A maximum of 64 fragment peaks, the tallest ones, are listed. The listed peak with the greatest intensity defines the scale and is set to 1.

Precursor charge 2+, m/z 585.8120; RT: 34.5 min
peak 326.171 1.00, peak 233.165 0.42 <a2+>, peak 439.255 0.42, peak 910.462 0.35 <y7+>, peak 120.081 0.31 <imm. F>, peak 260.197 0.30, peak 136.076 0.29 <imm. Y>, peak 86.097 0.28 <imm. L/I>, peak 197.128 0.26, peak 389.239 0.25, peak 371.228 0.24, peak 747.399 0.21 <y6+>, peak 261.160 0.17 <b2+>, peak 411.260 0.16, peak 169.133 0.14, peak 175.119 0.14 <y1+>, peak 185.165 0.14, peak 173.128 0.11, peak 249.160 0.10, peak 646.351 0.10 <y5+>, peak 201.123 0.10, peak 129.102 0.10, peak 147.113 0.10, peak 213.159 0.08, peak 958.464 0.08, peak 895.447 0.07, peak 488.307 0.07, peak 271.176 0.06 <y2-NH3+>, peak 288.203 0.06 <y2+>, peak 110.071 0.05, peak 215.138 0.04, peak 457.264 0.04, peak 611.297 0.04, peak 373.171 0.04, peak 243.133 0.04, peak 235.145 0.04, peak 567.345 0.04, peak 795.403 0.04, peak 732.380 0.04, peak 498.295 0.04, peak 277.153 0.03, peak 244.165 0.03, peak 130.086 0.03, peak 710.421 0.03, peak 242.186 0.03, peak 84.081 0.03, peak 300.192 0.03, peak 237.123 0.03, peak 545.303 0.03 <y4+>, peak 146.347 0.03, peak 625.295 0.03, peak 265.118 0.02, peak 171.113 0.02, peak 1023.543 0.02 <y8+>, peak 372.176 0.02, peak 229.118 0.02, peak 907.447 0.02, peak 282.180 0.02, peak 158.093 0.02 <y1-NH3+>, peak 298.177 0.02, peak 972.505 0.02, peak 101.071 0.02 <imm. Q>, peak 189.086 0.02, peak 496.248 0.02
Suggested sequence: FLYTTQELR (prob. 0.99)
Molecular formula: C54H83N13O16 | Calculated mass: 1169.6081 Da | Measured neutral mass: 1169.609 Da | Order not shown by the fragments: Q6-E7

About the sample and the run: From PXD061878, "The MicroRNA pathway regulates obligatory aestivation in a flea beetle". Species: Psylliodes chrysocephalus. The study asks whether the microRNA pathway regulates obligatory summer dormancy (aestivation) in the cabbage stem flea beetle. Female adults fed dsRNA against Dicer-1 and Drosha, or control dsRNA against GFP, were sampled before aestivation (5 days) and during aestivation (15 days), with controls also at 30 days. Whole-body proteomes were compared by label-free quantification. The sample: material: whole body, adult females (pool of 4). For digestion, trypsin was used. Note that the data were acquired on Q Exactive with HCD fragmentation.